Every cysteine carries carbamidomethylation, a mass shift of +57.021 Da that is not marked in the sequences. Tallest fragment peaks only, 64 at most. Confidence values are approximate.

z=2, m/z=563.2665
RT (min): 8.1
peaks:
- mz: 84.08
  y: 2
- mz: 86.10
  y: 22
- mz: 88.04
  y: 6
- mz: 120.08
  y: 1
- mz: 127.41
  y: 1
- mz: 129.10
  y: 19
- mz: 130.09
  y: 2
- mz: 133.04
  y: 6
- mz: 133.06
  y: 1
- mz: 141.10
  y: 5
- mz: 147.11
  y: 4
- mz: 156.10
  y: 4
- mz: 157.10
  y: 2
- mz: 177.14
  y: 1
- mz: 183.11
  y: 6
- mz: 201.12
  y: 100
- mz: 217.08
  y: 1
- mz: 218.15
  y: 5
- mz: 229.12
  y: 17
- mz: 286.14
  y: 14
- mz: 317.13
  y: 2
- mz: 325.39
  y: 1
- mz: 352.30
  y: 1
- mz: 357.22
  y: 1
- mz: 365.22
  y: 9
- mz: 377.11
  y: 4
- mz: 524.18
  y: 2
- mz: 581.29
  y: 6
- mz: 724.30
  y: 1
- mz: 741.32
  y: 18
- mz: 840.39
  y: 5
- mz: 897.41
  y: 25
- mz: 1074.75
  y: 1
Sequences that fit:
  DIGVCSEFAK | high
Mods: only the fixed ones | Chemical formula: C48H76N12O17S | Precursor error: +1.1 ppm | Share of listed intensity explained: 92% | Observed mass: 1124.518 Da
Fragment annotation: {"201.12": "a2", "897.41": "y8", "86.10": "L/I immonium", "129.10": "y1-H2O", "741.32": "y6", "229.12": "b2", "286.14": "b3", "365.22": "y3", "88.04": "a1", "133.04": "C(cam) immonium", "581.29": "y5", "218.15": "y2", "840.39": "y7", "147.11": "y1", "377.11": "int(CSE)", "317.13": "int(GVC)", "524.18": "int(CSEF)", "130.09": "y1-NH3", "157.10": "int(GV)", "84.08": "K-NH3 immonium", "217.08": "int(SE)", "120.08": "F immonium", "724.30": "y6-NH3"}

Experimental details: Conditions of this sample: organism: Helicobacter pylori. The peptides come from proteins digested with trypsin.